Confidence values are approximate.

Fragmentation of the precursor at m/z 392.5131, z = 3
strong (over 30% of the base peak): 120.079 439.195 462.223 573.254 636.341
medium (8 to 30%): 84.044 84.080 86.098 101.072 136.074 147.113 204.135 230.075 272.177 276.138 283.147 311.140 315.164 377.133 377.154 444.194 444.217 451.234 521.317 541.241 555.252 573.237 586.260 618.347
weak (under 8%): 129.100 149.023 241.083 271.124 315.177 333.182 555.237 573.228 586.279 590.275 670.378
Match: YFQFQEEGK
Match confidence: 0.90
Other possibilities: none close
PTMs: none | Formula: C55H74N12O17 | Monoisotopic mass: 1174.5295 Da | Precursor error: -10.2 ppm | Matched intensity: 55% | Bond coverage: 7 of 8 | From protein: Actin-related protein 2/3 complex subunit 2 (ARPC2, O15144) | Protein positions: 128-136
Explained peaks:
mz,ion
84.04,immonium E-H2O
84.08,immonium K-NH3
101.07,immonium Q
120.08,immonium F
136.07,immonium Y
147.11,y1
204.14,y2
283.15,a2
311.14,b2
315.16,y3-H2O
333.18,y3
439.20,b3
444.22,y4-H2O
462.22,y4
573.25,y5-NH3
586.26,b4
590.28,y5

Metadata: Derived from Homo sapiens. Recorded for this sample: material: induced pluripotent stem cells; strain: 32R1-P32. Digestion enzyme: trypsin. Data acquired on TripleTOF 5600.